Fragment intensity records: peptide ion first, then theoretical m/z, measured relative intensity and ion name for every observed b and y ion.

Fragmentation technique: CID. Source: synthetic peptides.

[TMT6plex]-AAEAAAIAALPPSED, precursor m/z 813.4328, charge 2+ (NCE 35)
[447.172,2] <y4>
[544.225,100] <y5>
[643.361,1] <b5>
[657.309,10] <y6>
[714.398,4] <b6>
[728.346,3] <y7>
[799.383,7] <y8>
[827.482,8] <b7>
[898.520,4] <b8>
[969.557,15] <b9>
[1054.542,1] <y11>
[1082.641,98] <b10>

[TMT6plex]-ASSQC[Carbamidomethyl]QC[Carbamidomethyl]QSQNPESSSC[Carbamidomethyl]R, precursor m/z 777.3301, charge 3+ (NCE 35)
[301.207,5] <b1>
[335.150,7] <y2>
[388.239,2] <b2>
[411.674,8] <y7^2+>
[422.182,20] <y3>
[468.696,6] <y8^2+>
[475.271,4] <b3>
[509.214,19] <y4>
[532.725,4] <y9^2+>
[576.241,8] <y10^2+>
[596.246,33] <y5>
[603.330,21] <b4>
[640.270,5] <y11^2+>
[720.286,11] <y12^2+>
[725.288,7] <y6>
[763.361,11] <b5>
[822.341,100] <y7>
[864.330,10] <y14^2+>
[891.419,27] <b6>
[928.359,2] <y15^2+>
[936.384,55] <y8>
[1051.450,12] <b7>
[1064.443,10] <y9>
[1151.475,10] <y10>
[1179.508,18] <b8>
[1266.540,6] <b9>
[1279.533,2] <y11>
[1394.599,11] <b10>
[1508.642,11] <b11>

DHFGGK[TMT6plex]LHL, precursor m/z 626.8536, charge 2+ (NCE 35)
[229.095,1] <b4^2+>
[253.093,12] <b2>
[269.161,6] <y2>
[370.255,3] <y4^2+>
[382.245,9] <y3>
[398.766,2] <y5^2+>
[400.162,17] <b3>
[427.276,5] <y6^2+>
[436.235,3] <b6^2+>
[457.183,3] <b4>
[492.777,7] <b7^2+>
[500.811,44] <y7^2+>
[514.204,15] <b5>
[561.306,88] <b8^2+>
[569.340,100] <y8^2+>
[739.503,2] <y4>
[796.524,7] <y5>
[853.546,31] <y6>
[871.462,6] <b6>
[984.546,13] <b7>
[1000.614,15] <y7>